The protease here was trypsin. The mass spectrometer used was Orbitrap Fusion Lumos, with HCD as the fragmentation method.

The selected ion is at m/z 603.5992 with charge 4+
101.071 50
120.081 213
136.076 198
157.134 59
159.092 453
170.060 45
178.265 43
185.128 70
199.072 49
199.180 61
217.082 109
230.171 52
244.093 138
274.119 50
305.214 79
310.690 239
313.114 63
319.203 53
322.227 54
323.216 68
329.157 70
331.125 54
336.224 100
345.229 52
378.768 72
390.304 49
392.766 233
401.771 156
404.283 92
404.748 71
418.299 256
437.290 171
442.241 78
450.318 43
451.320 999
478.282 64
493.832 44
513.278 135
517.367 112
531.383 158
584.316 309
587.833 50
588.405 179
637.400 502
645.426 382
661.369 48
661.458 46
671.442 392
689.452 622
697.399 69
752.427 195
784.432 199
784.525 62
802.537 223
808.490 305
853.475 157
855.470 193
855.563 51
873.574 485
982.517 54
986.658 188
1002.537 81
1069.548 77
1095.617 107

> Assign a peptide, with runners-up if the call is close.
(tmtpro)-ILGTLALIDQSETDWK(tmtpro) (firm)

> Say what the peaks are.
451.320 y1+, 689.452 b4+, 637.400 y2+, 873.574 b6+, 159.092 imm(W), 671.442 b4-H2O+, 418.299 b1+, 310.690 y2-NH3++, 802.537 b5+, 752.427 y3+, 986.658 b7+, 588.405 b3+, 531.383 b2+, 853.475 y4+, 244.093 internal-DQ, 217.082 internal-SE, 305.214 tag ion, 1069.548 y6+, 185.128 internal-LA, 313.114 internal-DQS-H2O, 784.525 b5-H2O+, 157.134 internal-LA-CO, 331.125 internal-DQS, 982.517 y5+, 319.203 y2++, 855.563 b6-H2O+, 101.071 imm(Q), 199.072 internal-SE-H2O, 390.304 a1+, 661.458 a4+

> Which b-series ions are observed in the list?
b1, b2, b3, b4, b5, b6 and b7.

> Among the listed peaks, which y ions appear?
y1, y2, y3, y4, y5 and y6.